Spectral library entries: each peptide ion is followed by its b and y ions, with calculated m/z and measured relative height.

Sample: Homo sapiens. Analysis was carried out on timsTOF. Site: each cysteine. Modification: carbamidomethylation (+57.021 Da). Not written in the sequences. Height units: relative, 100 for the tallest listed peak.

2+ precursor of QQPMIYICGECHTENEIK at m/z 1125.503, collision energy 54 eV
1376.557 ... 100 "y11"
1216.526 ... 55 "y10"
1030.462 ... 65 "y8"
874.449 ... 47 "b7"
870.432 ... 44 "y7"
733.373 ... 38 "y6"
503.282 ... 59 "y4"

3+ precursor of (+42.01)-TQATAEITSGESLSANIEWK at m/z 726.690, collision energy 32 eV
953.973 ... 100 "y18++"
918.455 ... 40 "y17++"
711.349 ... 29 "y13++"
444.209 ... 44 "b4"

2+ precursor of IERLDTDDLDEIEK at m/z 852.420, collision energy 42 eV
1557.728 ... 27 "b13"
1315.601 ... 28 "b11"
1192.522 ... 31 "y10"
1186.559 ... 39 "b10"
843.421 ... 100 "b7"
633.309 ... 30 "y5"
518.282 ... 40 "y4"
399.235 ... 73 "b3"

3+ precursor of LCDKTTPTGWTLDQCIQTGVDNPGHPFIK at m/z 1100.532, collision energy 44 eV
1489.699 ... 49 "b13"
1291.129 ... 60 "y23++"
1070.528 ... 69 "y19++"
917.440 ... 53 "b8"
909.494 ... 35 "y8"
795.451 ... 45 "y7"
504.318 ... 100 "y4"

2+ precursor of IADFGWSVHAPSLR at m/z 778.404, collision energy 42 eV
1442.718 ... 33 "y13"
1256.653 ... 26 "y11"
1109.585 ... 53 "y10"
1084.521 ... 24 "b10"
1052.564 ... 43 "y9"
1013.484 ... 33 "b9"
866.484 ... 84 "y8"
779.452 ... 67 "y7"
777.357 ... 49 "b7"
690.325 ... 35 "b6"
680.384 ... 100 "y6"
543.325 ... 84 "y5"
504.245 ... 34 "b5"
472.288 ... 68 "y4"
300.155 ... 39 "b3"

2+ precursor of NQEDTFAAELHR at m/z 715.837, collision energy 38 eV
1188.564 ... 53 "y10"
1059.522 ... 58 "y9"
944.495 ... 100 "y8"
843.447 ... 88 "y7"
554.305 ... 42 "y4"
425.262 ... 75 "y3"

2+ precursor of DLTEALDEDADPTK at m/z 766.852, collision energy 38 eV
1304.585 ... 19 "y12"
1203.538 ... 26 "y11"
1074.495 ... 100 "y10"
1003.458 ... 57 "y9"
890.374 ... 50 "y8"
775.347 ... 38 "y7"
758.357 ... 42 "b7"
646.304 ... 21 "y6"
643.330 ... 16 "b6"
531.277 ... 32 "y5"
530.246 ... 62 "b5"
460.240 ... 20 "y4"
459.209 ... 23 "b4"
345.213 ... 47 "y3"
330.166 ... 17 "b3"

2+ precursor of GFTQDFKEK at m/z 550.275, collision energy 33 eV
895.452 ... 100 "y7"
824.394 ... 31 "b7"
794.404 ... 31 "y6"
666.346 ... 60 "y5"
551.319 ... 49 "y4"
404.250 ... 73 "y3"
276.155 ... 73 "y2"

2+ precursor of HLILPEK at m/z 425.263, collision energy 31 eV
712.460 ... 23 "y6"
703.414 ... 9 "b6"
599.376 ... 9 "y5"
486.292 ... 53 "y4"
477.318 ... 41 "b4"
373.208 ... 58 "y3"
364.234 ... 100 "b3"
276.155 ... 13 "y2"
251.150 ... 34 "b2"

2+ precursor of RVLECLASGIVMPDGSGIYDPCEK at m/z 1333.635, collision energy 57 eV
1337.568 ... 100 "y12"
1125.488 ... 29 "y10"
811.329 ... 66 "y6"
658.334 ... 90 "b5"
533.239 ... 69 "y4"

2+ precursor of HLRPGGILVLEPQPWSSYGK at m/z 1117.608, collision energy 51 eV
1185.710 ... 38 "b11"
943.584 ... 36 "b9"
844.515 ... 73 "b8"
824.394 ... 36 "y7"
727.341 ... 28 "y6"
454.230 ... 71 "y4"
367.198 ... 100 "y3"

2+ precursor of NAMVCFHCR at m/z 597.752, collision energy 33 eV
1009.417 ... 34 "y7"
878.376 ... 26 "y6"
779.308 ... 100 "y5"
619.277 ... 41 "y4"
472.209 ... 32 "y3"
416.196 ... 35 "b4"
335.150 ... 28 "y2"
317.128 ... 42 "b3"